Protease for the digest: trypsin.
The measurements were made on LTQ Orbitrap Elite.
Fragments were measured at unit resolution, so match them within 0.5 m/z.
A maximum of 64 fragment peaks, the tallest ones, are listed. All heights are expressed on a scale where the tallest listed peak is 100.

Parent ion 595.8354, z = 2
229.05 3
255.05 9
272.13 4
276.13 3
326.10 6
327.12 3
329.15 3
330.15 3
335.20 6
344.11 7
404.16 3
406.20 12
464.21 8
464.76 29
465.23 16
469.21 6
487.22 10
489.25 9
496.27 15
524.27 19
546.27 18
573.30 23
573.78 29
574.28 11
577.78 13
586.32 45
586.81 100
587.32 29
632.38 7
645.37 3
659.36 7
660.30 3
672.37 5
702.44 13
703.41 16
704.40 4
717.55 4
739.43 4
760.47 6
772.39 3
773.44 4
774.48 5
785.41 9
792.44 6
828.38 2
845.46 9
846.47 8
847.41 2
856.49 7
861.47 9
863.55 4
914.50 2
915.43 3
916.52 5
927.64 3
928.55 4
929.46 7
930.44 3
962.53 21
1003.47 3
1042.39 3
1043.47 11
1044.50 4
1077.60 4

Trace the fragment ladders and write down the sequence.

Precursor neutral mass is 1189.656 Da (m/z 595.8354, charge state 2+).

y-ion ladder, read starting at the C-terminus, from H2O plus a proton (19.018):
y ion 335.20: +316.18 = a gap (could be C(+57.02) + R, in either order)
y ion 406.20: +71.00 = A
y ion 632.38: +226.18 = a gap (could be E + P, or L/I + L/I, in either order)
y ion 760.47: +128.09 = K/Q
y ion 861.47: +101.00 = T
y ion 962.53: +101.06 = T
y ion 1077.60: +115.07 = D
Remainder from the last y ion to MH+: 113.06 = L/I

Series: b; read from: N-terminus; start: a proton (1.007):
b2 229.05: +228.04 = a gap (could be D + L/I, or E + V, or M + P, or N + N, in either order)
b3 330.15: +101.10 = T
b ion 672.37: +342.22 = a gap (could be R + W, in either order)
b ion 785.41: +113.04 = L/I
b ion 856.49: +71.08 = A
(MH+ - H2O) less the final b ion: 316.16 = a gap (could be C(+57.02) + R, in either order)

Between the cleavages of b 672.37 and y 632.38, by the precursor mass: 113.08 = L/I

What the steps support is LDTT(K/Q)LLA(316.18 Da); they leave the rest open. L is written for L/I.

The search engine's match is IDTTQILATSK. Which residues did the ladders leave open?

- TSK: calculated 316.175, observed 316.18
Total: 1189.655 Da calculated, 1189.656 Da from the precursor.

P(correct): 0.99
Fragment matches: 229.05 -> b2, 330.15 -> b3, 335.20 -> y3, 406.20 -> y4, 586.81 -> precursor-18^2, 632.38 -> y6, 672.37 -> b6, 760.47 -> y7, 785.41 -> b7, 856.49 -> b8, 861.47 -> y8, 929.46 -> a9, 962.53 -> y9, 1077.60 -> y10